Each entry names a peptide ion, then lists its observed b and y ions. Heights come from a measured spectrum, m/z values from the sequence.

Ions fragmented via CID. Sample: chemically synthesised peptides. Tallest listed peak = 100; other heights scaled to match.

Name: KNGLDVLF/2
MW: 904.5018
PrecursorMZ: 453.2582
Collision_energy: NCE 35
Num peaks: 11
166.086 59 y(1)
279.170 27 y(2)
314.177 2 b(6)²⁺
370.719 29 b(7)²⁺
378.239 3 y(3)
413.251 5 b(4)
493.266 4 y(4)
528.278 6 b(5)
627.346 60 b(6)
663.371 1 y(6)
740.430 100 b(7)

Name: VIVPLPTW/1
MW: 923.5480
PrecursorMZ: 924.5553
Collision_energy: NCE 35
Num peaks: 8
306.145 3 y(2)
403.198 45 y(3)
409.281 4 b(4)
516.282 2 y(4)
522.365 7 b(5)
613.334 100 y(5)
712.403 9 y(6)
720.465 5 b(7)

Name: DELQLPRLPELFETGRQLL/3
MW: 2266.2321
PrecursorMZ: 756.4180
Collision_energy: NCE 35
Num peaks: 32
245.186 3 y(2)
358.161 3 b(3)
373.245 5 y(3)
483.274 2 b(8)²⁺
486.219 10 b(4)
529.346 6 y(4)
531.801 2 b(9)²⁺
586.367 16 y(5)
596.322 3 b(10)²⁺
599.304 13 b(5)
651.856 5 y(11)²⁺
652.864 11 b(11)²⁺
687.415 17 y(6)
696.356 3 b(6)
708.398 3 y(12)²⁺
726.398 24 b(12)²⁺
786.449 3 y(13)²⁺
790.920 14 b(13)²⁺
816.457 11 y(7)
834.975 48 y(14)²⁺
841.443 16 b(14)²⁺
852.457 3 b(7)
869.954 6 b(15)²⁺
891.517 22 y(15)²⁺
948.005 11 b(16)²⁺
955.547 27 y(16)²⁺
963.526 11 y(8)
965.541 6 b(8)
1012.034 100 b(17)²⁺
1068.576 59 b(18)²⁺
1076.610 2 y(9)
1304.721 2 b(11)

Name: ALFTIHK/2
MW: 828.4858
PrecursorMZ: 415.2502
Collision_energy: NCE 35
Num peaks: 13
147.113 6 y(1)
185.128 24 b(2)
284.172 6 y(2)
323.190 31 y(5)²⁺
332.197 5 b(3)
342.197 1 b(6)²⁺
379.732 14 y(6)²⁺
397.256 35 y(3)
433.245 2 b(4)
498.303 21 y(4)
546.329 2 b(5)
645.372 100 y(5)
683.388 11 b(6)

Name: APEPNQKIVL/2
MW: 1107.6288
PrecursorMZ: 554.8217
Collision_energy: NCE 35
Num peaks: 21
169.097 4 b(2)
231.170 19 y(2)
298.140 18 b(3)
344.254 3 y(3)
383.198 5 b(7)²⁺
395.193 5 b(4)
406.255 5 y(7)²⁺
439.740 44 b(8)²⁺
470.777 5 y(8)²⁺
472.349 13 y(4)
489.274 100 b(9)²⁺
509.235 9 b(5)
519.303 23 y(9)²⁺
600.408 4 y(5)
637.294 23 b(6)
714.451 5 y(6)
765.389 25 b(7)
811.504 44 y(7)
878.473 53 b(8)
940.546 6 y(8)
977.541 17 b(9)

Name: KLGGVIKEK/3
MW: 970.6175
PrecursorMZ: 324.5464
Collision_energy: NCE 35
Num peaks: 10
147.113 18 y(1)
259.171 18 y(4)²⁺
276.155 18 y(2)
308.705 27 y(5)²⁺
356.229 9 b(4)
365.727 45 y(7)²⁺
404.250 36 y(3)
413.263 9 b(8)²⁺
422.269 100 y(8)²⁺
455.298 18 b(5)

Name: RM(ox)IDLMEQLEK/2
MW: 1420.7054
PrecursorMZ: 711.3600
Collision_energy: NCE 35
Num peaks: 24
276.155 12 y(2)
304.144 2 b(2)
389.239 19 y(3)
417.228 6 b(3)
453.215 14 b(7)²⁺
503.250 5 y(8)²⁺
517.298 41 y(4)
532.255 58 b(4)
559.792 11 y(9)²⁺
573.786 16 b(9)²⁺
633.309 6 y(10)²⁺
638.307 16 b(10)²⁺
645.339 27 b(5)
646.341 27 y(5)
776.379 38 b(6)
777.381 19 y(6)
890.465 100 y(7)
905.422 56 b(7)
1005.492 8 y(8)
1033.480 48 b(8)
1118.576 9 y(9)
1146.565 44 b(9)
1265.612 5 y(10)
1275.607 58 b(10)

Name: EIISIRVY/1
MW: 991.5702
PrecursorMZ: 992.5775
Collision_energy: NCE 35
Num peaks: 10
356.218 2 b(3)
437.251 5 y(3)
443.250 4 b(4)
550.335 7 y(4)
556.334 1 b(5)
637.367 8 y(5)
712.435 100 b(6)
750.451 6 y(6)
811.504 43 b(7)
863.535 90 y(7)